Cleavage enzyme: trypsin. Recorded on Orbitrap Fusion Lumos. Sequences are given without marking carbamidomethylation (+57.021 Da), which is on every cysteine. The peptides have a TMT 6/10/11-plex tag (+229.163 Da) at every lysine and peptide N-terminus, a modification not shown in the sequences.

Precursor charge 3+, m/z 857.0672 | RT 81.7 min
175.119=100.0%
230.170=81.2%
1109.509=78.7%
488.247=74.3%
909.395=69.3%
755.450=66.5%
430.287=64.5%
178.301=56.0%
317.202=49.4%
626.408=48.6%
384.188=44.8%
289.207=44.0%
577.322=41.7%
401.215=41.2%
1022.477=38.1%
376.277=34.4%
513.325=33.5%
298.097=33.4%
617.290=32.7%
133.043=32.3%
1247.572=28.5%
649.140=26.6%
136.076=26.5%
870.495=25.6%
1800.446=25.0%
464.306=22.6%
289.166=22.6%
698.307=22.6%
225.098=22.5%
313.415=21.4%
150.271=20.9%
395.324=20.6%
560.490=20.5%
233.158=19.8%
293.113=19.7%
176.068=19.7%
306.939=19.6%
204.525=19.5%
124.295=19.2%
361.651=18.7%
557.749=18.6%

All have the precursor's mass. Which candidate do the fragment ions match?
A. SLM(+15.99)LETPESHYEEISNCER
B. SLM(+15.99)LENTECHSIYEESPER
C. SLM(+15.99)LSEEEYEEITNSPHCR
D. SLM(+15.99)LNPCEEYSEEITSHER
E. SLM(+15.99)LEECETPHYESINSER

B - SLM(+15.99)LENTECHSIYEESPER. The matched b and y ions number 4 for A, 10 for B, 4 for C, 4 for D and 4 for E.

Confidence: 99%
Marked peaks:
| m/z | ion |
|---|---|
| 175.119 | y(1) |
| 230.170 | cleaved tag |
| 1109.509 | y(9) |
| 488.247 | y(4) |
| 909.395 | y(7) |
| 755.450 | b(5)-CH4SO |
| 430.287 | b(2) |
| 317.202 | b(1) |
| 626.408 | b(4)-CH4SO |
| 384.188 | y(3)-NH3 |
| 289.207 | a(1) |
| 577.322 | b(3) |
| 401.215 | y(3) |
| 1022.477 | y(8) |
| 513.325 | b(3)-CH4SO |
| 298.097 | internal-CH |
| 617.290 | y(5) |
| 133.043 | immonium C(cam) |
| 136.076 | immonium Y |
| 225.098 | internal-HS |
| 293.113 | internal-YE |